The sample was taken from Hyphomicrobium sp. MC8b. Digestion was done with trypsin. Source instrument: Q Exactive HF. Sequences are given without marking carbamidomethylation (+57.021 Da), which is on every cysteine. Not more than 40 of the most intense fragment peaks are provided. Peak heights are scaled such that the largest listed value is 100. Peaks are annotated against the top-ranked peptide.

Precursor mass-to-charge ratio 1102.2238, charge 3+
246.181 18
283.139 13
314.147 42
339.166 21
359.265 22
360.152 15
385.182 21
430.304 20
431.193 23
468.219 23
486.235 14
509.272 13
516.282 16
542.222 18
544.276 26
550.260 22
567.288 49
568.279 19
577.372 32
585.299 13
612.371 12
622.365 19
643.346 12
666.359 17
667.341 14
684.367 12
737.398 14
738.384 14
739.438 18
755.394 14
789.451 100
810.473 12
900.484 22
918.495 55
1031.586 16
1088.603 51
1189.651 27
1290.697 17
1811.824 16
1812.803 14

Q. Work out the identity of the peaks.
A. 246.18 = y2 +VK, 359.27 = y3 +L, 430.30 = y4 +A, 577.37 = y5 +F, 789.45 = y7 +PD, 918.50 = y8 +E, 1031.59 = y9 +I, 1088.60 = y10 +G, 1189.65 = y11 +T, 1290.70 = y12 +T, 1811.82 = y16, 314.15 = b3 +NAQ, 385.18 = b4 +A, 486.24 = b5 +T, 585.30 = b6 +V, 684.37 = b7 +V, 900.48 = y8-H2O, 468.22 = b5-H2O, 567.29 = b6-H2O, 568.28 = b6-NH3, 666.36 = b7-H2O, 667.34 = b7-NH3, 737.40 = b8-H2O, 738.38 = b8-NH3, 431.19 = internal PDFA, 544.28 = internal PDFAL, 643.35 = internal PDFALV

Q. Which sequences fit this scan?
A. NAQATVVAPTGTIGLVMDCDTTGIEPDFALVK [99%]

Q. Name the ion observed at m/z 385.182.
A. m/z 385.182 corresponds to b4, i.e. the first 4 residues (NAQA), charge 1+.